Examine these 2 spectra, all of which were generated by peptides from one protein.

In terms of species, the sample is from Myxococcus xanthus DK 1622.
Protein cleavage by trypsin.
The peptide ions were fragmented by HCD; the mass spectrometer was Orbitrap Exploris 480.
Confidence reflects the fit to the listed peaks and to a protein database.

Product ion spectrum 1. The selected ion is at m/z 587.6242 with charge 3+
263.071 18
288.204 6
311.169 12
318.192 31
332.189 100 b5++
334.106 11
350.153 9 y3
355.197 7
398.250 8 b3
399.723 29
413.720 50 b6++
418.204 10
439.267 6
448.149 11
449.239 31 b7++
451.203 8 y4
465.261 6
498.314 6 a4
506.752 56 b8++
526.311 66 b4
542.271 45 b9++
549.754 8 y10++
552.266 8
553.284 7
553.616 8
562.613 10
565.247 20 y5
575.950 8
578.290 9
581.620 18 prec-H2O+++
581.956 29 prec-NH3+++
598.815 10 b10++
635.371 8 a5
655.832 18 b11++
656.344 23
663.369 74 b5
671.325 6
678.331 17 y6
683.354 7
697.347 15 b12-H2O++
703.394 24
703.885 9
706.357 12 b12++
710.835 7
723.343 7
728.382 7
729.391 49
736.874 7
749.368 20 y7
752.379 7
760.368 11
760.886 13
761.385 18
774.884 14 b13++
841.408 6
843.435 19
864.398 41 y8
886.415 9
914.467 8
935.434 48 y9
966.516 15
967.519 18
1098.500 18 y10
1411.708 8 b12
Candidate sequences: {"RQLQHYADALNTHHG": "firm"}

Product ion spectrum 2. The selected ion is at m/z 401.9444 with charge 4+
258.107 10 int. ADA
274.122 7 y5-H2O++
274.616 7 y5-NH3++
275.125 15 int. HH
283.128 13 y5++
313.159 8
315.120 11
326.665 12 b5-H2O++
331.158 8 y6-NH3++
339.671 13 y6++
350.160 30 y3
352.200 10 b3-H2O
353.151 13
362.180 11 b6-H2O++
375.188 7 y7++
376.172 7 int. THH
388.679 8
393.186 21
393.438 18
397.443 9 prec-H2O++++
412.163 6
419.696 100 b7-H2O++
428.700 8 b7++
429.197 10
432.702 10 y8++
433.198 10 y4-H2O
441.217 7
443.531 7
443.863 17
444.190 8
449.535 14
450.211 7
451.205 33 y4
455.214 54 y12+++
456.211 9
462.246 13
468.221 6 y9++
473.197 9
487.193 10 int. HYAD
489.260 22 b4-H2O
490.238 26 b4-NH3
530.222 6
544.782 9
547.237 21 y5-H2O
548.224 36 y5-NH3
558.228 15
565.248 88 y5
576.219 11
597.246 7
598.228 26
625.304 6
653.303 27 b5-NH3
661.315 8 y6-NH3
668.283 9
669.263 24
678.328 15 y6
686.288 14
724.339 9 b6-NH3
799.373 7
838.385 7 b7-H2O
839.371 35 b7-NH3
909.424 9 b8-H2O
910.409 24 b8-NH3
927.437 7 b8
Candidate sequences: {"QLQHYADALNTHHG": "firm"}

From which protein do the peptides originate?
Sigma 54 modulation protein (MXAN_0457, Q1DF46).

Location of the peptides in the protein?
RQLQHYADALNTHHG (97-111), QLQHYADALNTHHG (98-111).

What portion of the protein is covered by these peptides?
Coverage 14% (15/111 residues).